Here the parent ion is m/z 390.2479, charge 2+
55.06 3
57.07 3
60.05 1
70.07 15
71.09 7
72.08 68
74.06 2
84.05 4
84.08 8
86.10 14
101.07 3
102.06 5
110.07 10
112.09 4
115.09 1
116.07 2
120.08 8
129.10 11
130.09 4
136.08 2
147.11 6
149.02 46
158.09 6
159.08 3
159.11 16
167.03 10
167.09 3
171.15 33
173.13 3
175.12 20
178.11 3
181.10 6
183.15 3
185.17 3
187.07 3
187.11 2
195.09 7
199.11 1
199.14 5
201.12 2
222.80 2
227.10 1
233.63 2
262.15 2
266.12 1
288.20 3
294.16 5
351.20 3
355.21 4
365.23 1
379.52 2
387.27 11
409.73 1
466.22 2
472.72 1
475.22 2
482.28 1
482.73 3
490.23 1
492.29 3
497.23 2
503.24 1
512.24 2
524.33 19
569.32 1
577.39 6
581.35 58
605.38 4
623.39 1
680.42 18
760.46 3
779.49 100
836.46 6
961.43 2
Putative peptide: VVGHVLR [almost certain, 99%]
Elemental formula: C35H62N12O8; Monoisotopic mass: 778.4814 Da; Cleavages seen: 6 of 6; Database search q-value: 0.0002; Source protein: Rab GDP dissociation inhibitor (SMACR_01701, A0A8S9A132); Location: 313-319; Residues the ladder does not order: none
Peak annotations:
72.08	imm V
86.10	imm L/I
110.07	imm H
112.09	imm R-NH3
158.09	y1-NH3
167.09	internal GH-CO
171.15	a2
175.12	y1
195.09	internal GH
199.14	b2
288.20	y2
294.16	internal VGH
387.27	y3
492.29	b5
524.33	y4
577.39	a6
581.35	y5
605.38	b6
680.42	y6
779.49	prec

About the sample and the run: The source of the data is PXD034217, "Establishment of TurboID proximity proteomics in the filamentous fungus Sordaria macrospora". Material from Sordaria macrospora was analysed. The enzyme used for digestion was trypsin. Instrument used: Q Exactive HF. Multiply charged fragments may be listed at their singly charged m/z, since the data were charge-deconvoluted.